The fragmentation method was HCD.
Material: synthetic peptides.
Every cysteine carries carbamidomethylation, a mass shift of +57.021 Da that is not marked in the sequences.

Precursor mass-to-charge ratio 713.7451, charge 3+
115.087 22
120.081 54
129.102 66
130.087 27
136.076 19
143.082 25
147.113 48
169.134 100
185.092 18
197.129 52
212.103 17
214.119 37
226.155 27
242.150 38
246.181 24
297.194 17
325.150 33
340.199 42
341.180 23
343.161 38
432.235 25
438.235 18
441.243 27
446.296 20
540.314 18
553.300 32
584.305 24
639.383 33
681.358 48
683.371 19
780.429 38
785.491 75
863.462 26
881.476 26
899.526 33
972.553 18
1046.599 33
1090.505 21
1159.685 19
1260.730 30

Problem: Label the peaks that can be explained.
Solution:
imm F 120.081
y1-H2O+ 129.102
y1-NH3+ 130.087
y1+ 147.113
a2+ 169.134
PS internal 185.092
b2+ 197.129
NP internal 212.103
IQ internal 242.150
y2+ 246.181
PNK internal 340.199
PSGT internal 343.161
b5+ 438.235
PNKT internal 441.243
y4+ 446.296
PNKTV internal 540.314
PPSGTI internal 553.300
PSGTIQ internal 584.305
PNKTVV internal 639.383
b8+ 780.429
y7+ 785.491
y8+ 899.526
y9+ 1046.599
y10+ 1159.685
y11+ 1260.730

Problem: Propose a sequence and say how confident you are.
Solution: VPPSGTIQVTLFNPNKTVVK 0.99

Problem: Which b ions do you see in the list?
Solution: b2, b5 and b8.

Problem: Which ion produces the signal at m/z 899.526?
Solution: The ion observed at m/z 899.526 is y8+. It represents the last 8 residues (NPNKTVVK), charge 1+.

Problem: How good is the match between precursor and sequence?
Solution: Since the calculated m/z is 713.7439, the error works out to +1.6 ppm.

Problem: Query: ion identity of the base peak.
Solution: That peak, m/z 169.134, is a2+: the first 2 residues (VP), charge 1+, minus CO.